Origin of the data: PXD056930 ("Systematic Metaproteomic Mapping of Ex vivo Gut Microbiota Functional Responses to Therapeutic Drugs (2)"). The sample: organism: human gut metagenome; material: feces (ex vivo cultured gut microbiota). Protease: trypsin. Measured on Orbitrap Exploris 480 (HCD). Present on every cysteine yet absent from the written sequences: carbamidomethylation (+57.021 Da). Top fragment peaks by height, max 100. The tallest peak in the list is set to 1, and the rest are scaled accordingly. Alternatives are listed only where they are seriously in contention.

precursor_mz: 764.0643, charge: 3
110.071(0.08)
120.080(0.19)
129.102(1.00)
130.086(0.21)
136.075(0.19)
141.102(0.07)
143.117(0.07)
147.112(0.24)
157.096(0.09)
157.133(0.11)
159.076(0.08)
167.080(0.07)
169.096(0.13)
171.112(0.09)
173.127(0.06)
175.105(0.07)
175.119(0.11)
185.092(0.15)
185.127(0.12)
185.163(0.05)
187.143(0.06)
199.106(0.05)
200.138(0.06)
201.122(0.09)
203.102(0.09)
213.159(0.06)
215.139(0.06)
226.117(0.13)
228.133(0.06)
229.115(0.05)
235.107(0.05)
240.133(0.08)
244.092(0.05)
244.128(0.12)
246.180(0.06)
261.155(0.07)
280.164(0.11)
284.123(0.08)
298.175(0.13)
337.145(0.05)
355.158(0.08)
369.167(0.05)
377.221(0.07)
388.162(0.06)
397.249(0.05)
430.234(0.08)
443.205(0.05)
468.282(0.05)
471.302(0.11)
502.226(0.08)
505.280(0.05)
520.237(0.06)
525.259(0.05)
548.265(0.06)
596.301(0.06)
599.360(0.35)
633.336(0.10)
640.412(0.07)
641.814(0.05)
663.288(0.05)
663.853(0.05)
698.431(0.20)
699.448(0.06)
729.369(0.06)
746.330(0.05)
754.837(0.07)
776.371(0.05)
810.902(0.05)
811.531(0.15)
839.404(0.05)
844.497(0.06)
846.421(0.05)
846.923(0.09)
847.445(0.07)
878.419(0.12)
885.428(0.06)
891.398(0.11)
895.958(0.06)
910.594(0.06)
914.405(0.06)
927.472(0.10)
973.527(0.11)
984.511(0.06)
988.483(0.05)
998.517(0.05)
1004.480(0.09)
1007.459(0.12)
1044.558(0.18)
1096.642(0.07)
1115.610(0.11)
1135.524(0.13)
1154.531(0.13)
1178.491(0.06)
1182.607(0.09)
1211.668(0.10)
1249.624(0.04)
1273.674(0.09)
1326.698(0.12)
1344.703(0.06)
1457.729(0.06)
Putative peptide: TTPSIVAYMDN(+0.98)GEVLVGAPAKR [confident]
Elemental formula: C100H164N26O33S; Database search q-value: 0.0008; Measured neutral mass: 2289.171 Da; Residues whose order the peaks leave open: P3-I5, G12-E13, V14-L15, G17-A18, P19-K21
What each peak is:
Imm-Y: 136.08
a2: 175.11
y1: 175.12
b2-H2O: 185.09
b2: 203.10
GAP internal: 226.12
VGA internal: 228.13
APA internal: 240.13
PSI-H2O internal: 280.16
PSI internal: 298.18
PSIVA internal: 468.28
y4: 471.30
y6: 599.36
y13^2: 663.85
y7: 698.43
y14^2: 729.37
y15^2: 810.90
y16^2: 846.42
y16^2 13C: 846.92
y17^2: 895.96
y9: 910.59
y11: 1096.64
y12: 1211.67
y13: 1326.70
y14: 1457.73